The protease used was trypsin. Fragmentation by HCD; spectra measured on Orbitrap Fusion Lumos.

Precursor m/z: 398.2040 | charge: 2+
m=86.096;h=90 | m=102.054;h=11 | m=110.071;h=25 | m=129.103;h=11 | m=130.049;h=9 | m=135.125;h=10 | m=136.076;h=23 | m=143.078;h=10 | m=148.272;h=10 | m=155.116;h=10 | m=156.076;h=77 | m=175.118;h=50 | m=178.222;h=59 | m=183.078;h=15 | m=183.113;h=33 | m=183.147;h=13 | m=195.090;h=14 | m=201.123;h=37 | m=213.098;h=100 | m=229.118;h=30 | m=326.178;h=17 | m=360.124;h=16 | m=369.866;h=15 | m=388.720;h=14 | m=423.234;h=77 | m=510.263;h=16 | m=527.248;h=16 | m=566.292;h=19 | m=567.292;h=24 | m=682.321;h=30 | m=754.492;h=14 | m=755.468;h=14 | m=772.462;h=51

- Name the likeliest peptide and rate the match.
  #1 LDGSPLGH | 99%

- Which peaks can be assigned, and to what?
  156.076 → y1
213.098 → y2
326.178 → y3
423.234 → y4
510.263 → y5
567.292 → y6
682.321 → y7
229.118 → b2
201.123 → a2
86.096 → Imm-L/I
110.071 → Imm-H

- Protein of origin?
  Uncharacterized protein (I4F81_005154, A0ACC3BY12, Pyropia yezoensis), residues 374 to 381.

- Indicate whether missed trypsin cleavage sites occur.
  No missed cleavages.

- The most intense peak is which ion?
  The peak at m/z 213.098 belongs to y2, i.e. the last 2 residues (GH), charge 1+.